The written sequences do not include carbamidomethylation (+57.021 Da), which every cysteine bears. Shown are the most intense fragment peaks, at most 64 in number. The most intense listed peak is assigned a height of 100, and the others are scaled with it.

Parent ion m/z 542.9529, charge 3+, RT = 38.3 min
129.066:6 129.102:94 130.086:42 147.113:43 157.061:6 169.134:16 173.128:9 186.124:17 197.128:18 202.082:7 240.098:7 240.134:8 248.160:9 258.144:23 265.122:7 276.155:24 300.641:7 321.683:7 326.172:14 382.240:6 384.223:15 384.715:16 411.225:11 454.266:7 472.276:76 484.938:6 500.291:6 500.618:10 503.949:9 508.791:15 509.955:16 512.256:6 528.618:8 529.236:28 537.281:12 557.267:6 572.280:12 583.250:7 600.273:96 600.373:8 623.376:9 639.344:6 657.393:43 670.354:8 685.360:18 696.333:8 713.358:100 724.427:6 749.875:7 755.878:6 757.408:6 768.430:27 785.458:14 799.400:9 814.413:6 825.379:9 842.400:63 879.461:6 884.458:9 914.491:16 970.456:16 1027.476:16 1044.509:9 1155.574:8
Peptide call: [Carbamyl]-AEREALEQGKPVEK
Estimated probability: 85%
Alternative assignments: anything else - 15%
Modified residues: carbamylation on the N-terminus
Calculated monoisotopic mass: 1625.8373 Da
Share of listed intensity explained: 79%
Species: Trichoplusia ni
Observed mass: 1625.837 Da
Matched peaks:
147.11	y1
276.16	y2
472.28	y4
600.37	y5
657.39	y6
785.46	y7
914.49	y8
529.24	b4
265.12	b4(2+)
600.27	b5
300.64	b5(2+)
713.36	b6
842.40	b7
970.46	b8
1027.48	b9
1155.57	b10
129.10	y1-18
130.09	y1-17
258.14	y2-18
454.27	y4-18
768.43	y7-17
384.22	y7-18(2+)
384.72	y7-17(2+)
583.25	b5-17
696.33	b6-17
825.38	b7-17
572.28	a5
685.36	a6
537.28	parent-17(3+)
169.13	internal PV-28
186.12	internal GK
197.13	internal PV
326.17	internal PVE

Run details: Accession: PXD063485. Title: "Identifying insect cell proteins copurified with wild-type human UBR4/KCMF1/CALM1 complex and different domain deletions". The sample derives from Trichoplusia ni. Experimental condition: strain: High Five cells; material: purified recombinant human UBR4/KCMF1/CALM1 complex with copurified insect proteins; extract: HisTrap affinity and size-exclusion purification. The proteins had been digested by trypsin. Setup: Orbitrap Exploris 480, HCD.